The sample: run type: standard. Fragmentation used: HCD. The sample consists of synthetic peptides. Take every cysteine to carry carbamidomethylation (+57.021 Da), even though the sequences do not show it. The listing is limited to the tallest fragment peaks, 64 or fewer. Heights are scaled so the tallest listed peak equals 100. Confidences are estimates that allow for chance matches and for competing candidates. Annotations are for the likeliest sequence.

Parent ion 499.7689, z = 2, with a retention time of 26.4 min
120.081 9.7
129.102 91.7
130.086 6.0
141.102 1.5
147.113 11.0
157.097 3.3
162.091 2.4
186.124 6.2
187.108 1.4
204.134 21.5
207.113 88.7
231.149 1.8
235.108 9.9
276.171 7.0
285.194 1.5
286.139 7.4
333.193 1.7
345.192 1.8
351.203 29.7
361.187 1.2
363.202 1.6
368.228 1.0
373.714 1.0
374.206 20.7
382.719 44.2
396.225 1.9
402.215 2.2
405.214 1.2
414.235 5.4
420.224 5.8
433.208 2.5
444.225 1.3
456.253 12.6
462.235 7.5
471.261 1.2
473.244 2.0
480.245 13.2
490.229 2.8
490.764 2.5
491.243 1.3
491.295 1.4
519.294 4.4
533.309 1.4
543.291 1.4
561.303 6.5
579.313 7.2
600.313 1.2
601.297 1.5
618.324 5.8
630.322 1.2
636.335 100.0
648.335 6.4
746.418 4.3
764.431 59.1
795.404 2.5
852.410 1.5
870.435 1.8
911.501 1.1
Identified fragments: 147.11 y1 +K, 204.13 y2 +G, 351.20 y3 +F, 480.25 y4 +E, 579.31 y5 +V, 636.34 y6 +G, 764.43 y7 +K, 382.72 y7^2+, 911.50 y8 +F, 456.25 y8^2+, 235.11 b2 +SF, 363.20 b3 +K, 420.22 b4 +G, 519.29 b5 +V, 648.34 b6 +E, 795.40 b7 +F, 129.10 y1-H2O, 130.09 y1-NH3, 186.12 y2-H2O, 187.11 y2-NH3, 333.19 y3-H2O, 462.24 y4-H2O, 561.30 y5-H2O, 618.32 y6-H2O, 746.42 y7-H2O, 373.71 y7-H2O^2+, 374.21 y7-NH3^2+, 345.19 b3-H2O, 402.22 b4-H2O, 630.32 b6-H2O, 207.11 a2, 491.30 a5, 490.76 p-H2O^2+, 157.10 int. GV, 276.17 int. FK, 285.19 int. KGV, 286.14 int. GVE, 414.24 int. KGVE, 433.21 int. GVEF, 120.08 imm. F
Assignment: SFKGVEFGK
Confidence: 99%
Mods: none | Elemental formula: C47H71N11O13 | Error: -0.0 ppm | Cleavages seen: 8 of 8 | Measured neutral mass: 997.523 Da | Residues whose order the peaks leave open: none